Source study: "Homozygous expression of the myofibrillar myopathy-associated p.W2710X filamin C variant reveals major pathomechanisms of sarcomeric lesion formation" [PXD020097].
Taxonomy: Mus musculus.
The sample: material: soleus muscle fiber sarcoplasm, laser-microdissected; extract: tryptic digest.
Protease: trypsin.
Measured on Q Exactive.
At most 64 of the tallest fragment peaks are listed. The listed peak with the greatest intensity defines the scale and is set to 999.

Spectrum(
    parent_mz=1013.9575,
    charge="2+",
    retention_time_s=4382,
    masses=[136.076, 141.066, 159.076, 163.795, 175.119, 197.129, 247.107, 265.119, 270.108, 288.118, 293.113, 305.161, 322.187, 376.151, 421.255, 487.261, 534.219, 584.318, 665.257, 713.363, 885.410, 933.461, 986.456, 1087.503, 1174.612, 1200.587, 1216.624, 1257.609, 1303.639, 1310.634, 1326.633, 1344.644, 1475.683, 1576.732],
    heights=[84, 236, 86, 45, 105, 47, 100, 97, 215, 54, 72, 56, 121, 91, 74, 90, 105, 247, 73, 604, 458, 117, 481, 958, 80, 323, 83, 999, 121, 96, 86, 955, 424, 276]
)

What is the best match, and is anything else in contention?
GTEYTMSGLTTGDEYVFR (confident)

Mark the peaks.
1257.609 (y11) | 1087.503 (y9) | 1344.644 (y12) | 713.363 (y5) | 986.456 (y8) | 885.410 (y7) | 1475.683 (y13) | 1200.587 (y10) | 1576.732 (y14) | 584.318 (y4) | 141.066 (b2-18) | 270.108 (b3-18) | 322.187 (y2) | 534.219 (b5-18) | 175.119 (y1) | 247.107 (int YT-18) | 265.119 (int YT) | 1326.633 (y12-18) | 159.076 (b2) | 136.076 (Imm-Y) | 421.255 (y3) | 665.257 (b6-18) | 293.113 (int EY) | 305.161 (y2-17) | 288.118 (b3)